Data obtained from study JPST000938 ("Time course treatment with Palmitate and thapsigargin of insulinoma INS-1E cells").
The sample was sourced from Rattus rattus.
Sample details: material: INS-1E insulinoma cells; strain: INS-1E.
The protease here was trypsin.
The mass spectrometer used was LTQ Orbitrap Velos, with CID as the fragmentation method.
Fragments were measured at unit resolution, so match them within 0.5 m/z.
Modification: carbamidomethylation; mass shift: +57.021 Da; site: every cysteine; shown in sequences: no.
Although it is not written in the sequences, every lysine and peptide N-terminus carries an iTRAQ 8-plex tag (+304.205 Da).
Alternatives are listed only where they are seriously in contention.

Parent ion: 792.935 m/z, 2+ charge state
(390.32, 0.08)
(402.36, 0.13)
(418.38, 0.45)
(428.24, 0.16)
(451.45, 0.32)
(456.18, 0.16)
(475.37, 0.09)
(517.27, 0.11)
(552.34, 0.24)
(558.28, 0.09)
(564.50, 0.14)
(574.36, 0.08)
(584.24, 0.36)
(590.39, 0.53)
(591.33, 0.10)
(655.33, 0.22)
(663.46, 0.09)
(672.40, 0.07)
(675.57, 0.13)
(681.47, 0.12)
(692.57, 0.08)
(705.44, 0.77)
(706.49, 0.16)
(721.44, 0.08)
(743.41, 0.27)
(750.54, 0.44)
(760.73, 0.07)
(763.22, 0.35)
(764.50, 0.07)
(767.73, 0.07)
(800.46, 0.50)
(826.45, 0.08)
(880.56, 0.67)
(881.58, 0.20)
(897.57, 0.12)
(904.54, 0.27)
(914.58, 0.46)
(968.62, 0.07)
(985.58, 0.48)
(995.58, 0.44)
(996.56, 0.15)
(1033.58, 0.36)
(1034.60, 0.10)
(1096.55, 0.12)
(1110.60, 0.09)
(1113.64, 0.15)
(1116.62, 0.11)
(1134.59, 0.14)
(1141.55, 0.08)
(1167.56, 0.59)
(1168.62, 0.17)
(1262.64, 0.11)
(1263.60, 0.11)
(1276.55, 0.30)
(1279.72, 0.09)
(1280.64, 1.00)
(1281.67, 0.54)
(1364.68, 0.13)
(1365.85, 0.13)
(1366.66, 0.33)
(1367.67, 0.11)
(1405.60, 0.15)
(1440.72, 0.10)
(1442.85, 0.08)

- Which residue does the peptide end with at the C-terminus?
  Residue: lysine (K).

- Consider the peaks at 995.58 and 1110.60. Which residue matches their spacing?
  The interval measures 115.02 and matches aspartate (D), residue mass 115.03.

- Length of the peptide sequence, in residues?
  It has 9 residues.

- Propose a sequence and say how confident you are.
  1. LGDDAQETK: 99%

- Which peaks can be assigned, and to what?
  {"y1+": 451.45, "y2+": 552.34, "y3+": 681.47, "y5+": 880.56, "y6+": 995.58, "y7+": 1110.60, "y8+": 1167.56, "y8++": 584.24, "b1+": 418.38, "b2+": 475.37, "b3+": 590.39, "b4+": 705.44, "b6+": 904.54, "b7+": 1033.58, "b8+": 1134.59, "y3-H2O+": 663.46, "b8-H2O+": 1116.62, "a1+": 390.32, "b3+ 13C": 591.33, "b4+ 13C": 706.49, "y5+ 13C": 881.58, "y6+ 13C": 996.56, "b7+ 13C": 1034.60, "y8+ 13C": 1168.62}

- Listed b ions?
  b1, b2, b3, b4, b6, b7 and b8.

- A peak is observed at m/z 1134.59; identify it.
  m/z 1134.59: b8+, the first 8 residues (LGDDAQET), charge 1+.